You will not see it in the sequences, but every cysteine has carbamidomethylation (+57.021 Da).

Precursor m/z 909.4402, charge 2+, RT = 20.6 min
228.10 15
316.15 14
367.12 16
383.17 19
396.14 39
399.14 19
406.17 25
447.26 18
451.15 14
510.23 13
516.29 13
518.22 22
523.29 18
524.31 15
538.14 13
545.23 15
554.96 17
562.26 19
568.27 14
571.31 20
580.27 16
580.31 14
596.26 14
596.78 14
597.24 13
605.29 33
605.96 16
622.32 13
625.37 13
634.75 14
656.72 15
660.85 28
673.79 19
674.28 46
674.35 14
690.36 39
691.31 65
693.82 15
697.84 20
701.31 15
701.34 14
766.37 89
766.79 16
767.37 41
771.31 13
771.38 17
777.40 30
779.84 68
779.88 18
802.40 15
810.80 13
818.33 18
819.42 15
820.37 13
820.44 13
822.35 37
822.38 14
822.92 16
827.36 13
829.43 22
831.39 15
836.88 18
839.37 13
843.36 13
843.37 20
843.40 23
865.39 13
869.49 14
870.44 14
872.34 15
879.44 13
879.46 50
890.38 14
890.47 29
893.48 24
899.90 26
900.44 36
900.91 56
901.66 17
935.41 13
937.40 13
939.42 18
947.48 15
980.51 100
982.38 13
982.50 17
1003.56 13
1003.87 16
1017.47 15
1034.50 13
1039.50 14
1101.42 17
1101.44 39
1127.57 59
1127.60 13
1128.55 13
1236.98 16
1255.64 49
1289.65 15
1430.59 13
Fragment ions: y4 523.29, y6 766.37, y7 879.46, y8 980.51, y9 1127.57, y10 1255.64, y13²⁺ 831.39, b6 691.31, b8 939.42, y11-NH3²⁺ 701.34, y13-H2O²⁺ 822.38, b5-H2O 545.23, b6-NH3 674.28, b7-H2O 820.37, b9-H2O 1034.50, precursor-H2O²⁺ 900.44, precursor-NH3²⁺ 900.91, int. NYQ 406.17
Peptide matches:
  VGENYQFTINEQTFK, 99%
Mods: none
Chemical formula: C82H120N20O27
Precursor error: +1.5 ppm
Backbone bonds with an ion: 7 of 14
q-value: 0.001

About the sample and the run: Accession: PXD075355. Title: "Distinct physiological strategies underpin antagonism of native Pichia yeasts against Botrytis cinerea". Species in the dataset: Pichia kudriavzevii and Pichia kluyveri. Tryptic peptides (200 ng) separated on nanoElute C18 column with 20-min gradient; timsTOF Pro 2, DDA-PASEF, m/z 100–1700, label-free; identification with PEAKS. Sample conditions: material: cells from culture; treatment: mono-culture. Proteins were cut into peptides with trypsin. Data acquired on timsTOF Pro.